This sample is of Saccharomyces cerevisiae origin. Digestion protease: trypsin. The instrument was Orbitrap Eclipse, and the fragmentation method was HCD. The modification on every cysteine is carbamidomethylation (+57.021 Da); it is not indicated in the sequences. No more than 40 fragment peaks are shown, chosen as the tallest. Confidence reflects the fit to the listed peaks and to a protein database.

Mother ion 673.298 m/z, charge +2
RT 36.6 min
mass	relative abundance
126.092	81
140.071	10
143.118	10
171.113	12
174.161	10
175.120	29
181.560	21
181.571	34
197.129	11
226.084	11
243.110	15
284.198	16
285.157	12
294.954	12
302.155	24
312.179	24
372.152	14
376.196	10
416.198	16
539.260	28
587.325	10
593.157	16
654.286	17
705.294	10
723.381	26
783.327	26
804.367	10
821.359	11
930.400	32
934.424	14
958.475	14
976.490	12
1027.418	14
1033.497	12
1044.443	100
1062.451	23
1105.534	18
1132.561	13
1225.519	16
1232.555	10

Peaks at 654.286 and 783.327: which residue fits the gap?
Gap 129.041: glutamate (E), residue mass 129.043.

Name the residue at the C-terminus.
Arginine, symbol R.

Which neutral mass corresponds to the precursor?
1344.581 Da, found by subtracting 1.00728 from the m/z and multiplying the difference by 2.

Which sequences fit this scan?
{"MK[Acetyl]NFEDYSNR": 0.98}

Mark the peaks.
126.092 imm. K(ac)-NH3
143.118 imm. K(ac)
175.120 y1
302.155 b2
376.196 y3
416.198 b3
539.260 y4
654.286 y5
783.327 y6
930.400 y7
1027.418 y8-NH3
1044.443 y8

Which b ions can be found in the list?
b2 and b3.

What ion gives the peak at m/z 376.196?
m/z 376.196 is assigned as y3, that is, the last 3 residues (SNR), charge 1+.

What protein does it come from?
Transcriptional activator protein DAL81 (DAL81, P21657), residues 208 to 217.

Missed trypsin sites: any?
Missed sites: 0.